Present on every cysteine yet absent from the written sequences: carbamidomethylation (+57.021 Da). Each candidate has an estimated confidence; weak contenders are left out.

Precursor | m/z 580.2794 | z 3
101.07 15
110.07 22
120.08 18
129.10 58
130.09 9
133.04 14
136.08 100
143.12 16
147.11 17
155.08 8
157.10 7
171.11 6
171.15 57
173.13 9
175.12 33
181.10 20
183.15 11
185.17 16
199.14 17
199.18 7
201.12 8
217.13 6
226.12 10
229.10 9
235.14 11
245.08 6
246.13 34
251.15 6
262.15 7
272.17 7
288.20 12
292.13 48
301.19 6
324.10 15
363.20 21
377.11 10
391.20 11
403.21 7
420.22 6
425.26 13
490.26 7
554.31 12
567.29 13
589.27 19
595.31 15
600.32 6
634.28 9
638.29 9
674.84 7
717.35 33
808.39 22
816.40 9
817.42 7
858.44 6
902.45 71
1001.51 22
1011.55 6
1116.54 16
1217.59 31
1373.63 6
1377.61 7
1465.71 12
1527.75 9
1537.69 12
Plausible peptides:
1) VVYCTDVGQYEHLR: 0.99
Mods: only the fixed ones
Formula: C76H115N21O24S
Calculated mass: 1737.8145 Da
Cleavages seen: 10 of 13
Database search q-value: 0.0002
Source protein: arginine--tRNA ligase (Tb11.46.0008, Q386W0)
Position in protein: 447-460
Taxon: Trypanosoma brucei
Observed mass: 1737.816 Da
Order not fixed by the main ion series: G8-Y10
Peak labels: 101.07 [Q immonium] | 110.07 [H immonium] | 133.04 [C(cam) immonium] | 136.08 [Y immonium] | 171.15 [a2] | 175.12 [y1] | 199.14 [b2] | 288.20 [y2] | 377.11 [internal-CTD] | 425.26 [y3] | 554.31 [y4] | 902.45 [y7] | 1001.51 [y8] | 1116.54 [y9] | 1217.59 [y10] | 1377.61 [y11]

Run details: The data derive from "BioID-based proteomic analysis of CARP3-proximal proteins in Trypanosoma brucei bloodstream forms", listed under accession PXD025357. Biological source: Trypanosoma brucei. Sample conditions: material: cells; time: bloodstream form. Peptides were generated by digestion with trypsin. MS used: Q Exactive. Fragment m/z values are singly charged equivalents where a charge could be assigned, and as recorded otherwise.